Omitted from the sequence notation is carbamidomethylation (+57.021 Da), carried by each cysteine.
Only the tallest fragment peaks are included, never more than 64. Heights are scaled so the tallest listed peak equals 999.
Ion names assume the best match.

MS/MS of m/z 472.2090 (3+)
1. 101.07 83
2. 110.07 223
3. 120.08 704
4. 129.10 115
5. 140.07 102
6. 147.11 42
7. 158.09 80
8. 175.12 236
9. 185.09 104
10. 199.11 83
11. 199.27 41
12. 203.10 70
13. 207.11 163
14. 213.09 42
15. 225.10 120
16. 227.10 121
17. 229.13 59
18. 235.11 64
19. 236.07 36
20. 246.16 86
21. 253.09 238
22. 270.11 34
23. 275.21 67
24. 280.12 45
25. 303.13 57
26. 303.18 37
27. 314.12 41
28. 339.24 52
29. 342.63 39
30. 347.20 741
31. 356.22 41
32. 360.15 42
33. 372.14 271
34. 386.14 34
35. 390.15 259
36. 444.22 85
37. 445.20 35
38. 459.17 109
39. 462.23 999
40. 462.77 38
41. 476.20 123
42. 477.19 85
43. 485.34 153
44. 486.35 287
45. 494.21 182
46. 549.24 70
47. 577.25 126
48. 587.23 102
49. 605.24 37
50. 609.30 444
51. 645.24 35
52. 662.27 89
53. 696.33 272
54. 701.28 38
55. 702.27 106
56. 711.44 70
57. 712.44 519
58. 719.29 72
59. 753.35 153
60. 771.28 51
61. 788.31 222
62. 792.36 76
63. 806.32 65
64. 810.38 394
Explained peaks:
175.12 y1
246.16 y2
347.20 y3
462.23 y4
609.30 y5
696.33 y6
753.35 y7
810.38 y8
253.09 b2
390.15 b3
477.19 b4
605.24 b5
303.13 b5^2+
662.27 b6
719.29 b7
360.15 b7^2+
806.32 b8
158.09 y1-NH3
229.13 y2-NH3
444.22 y4-H2O
445.20 y4-NH3
792.36 y8-H2O
372.14 b3-H2O
459.17 b4-H2O
587.23 b5-H2O
645.24 b6-NH3
701.28 b7-H2O
788.31 b8-H2O
225.10 a2
577.25 a5
207.11 internal-SF-CO
235.11 internal-SF
101.07 immonium Q
110.07 immonium H
120.08 immonium F
Assignment: DHHSQGGSFDTAR
Conf.: confident
Explained intensity: 71%; Bonds covered: 11 of 12; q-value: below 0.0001; Measured neutral mass: 1413.605 Da

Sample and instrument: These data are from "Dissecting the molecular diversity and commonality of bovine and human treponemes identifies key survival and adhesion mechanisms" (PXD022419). Digested with trypsin. MS instrument: Q Exactive.